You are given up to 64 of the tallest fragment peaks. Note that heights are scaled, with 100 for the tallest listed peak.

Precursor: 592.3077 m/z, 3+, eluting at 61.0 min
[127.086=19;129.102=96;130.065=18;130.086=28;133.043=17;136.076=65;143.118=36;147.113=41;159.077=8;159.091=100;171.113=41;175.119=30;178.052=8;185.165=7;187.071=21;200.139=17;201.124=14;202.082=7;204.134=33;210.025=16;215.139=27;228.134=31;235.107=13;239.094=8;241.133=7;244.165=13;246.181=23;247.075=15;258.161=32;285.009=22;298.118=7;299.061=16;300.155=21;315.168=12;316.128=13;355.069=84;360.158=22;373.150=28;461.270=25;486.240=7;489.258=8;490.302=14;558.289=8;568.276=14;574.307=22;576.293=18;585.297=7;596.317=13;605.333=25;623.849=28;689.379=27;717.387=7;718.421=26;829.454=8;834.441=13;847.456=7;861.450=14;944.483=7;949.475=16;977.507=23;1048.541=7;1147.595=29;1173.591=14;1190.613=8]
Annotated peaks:
147.113	y_1
246.181	y_2
490.302	y_4
605.333	y_5
718.421	y_6
847.456	y_7
1048.541	y_9
1190.613	y_11
228.134	b_2
585.297	b_5
129.102	y_1-H2O
130.086	y_1-NH3
829.454	y_7-H2O
944.483	y_8-NH3
1173.591	y_11-NH3
568.276	b_5-NH3
200.139	a_2
Possible peptides:
1. VQEK[Carbamyl]GAASNELDMIVK (confidence 0.85)
2. none of these (confidence 0.15)
Modified residues: carbamylation on K4
Molecular formula: C74H127N21O27S
Calculated mass: 1773.8931 Da
Matched intensity: 26%
Backbone bonds with an ion: 9 of 15
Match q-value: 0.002
From protein: 14-3-3 protein epsilon (DPMN_015443, A0A9D4S663)
Observed mass: 1773.901 Da

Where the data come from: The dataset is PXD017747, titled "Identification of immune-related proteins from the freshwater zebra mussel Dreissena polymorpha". This one is from Dreissena polymorpha. The digesting enzyme was trypsin. The peptides were measured on Q Exactive HF.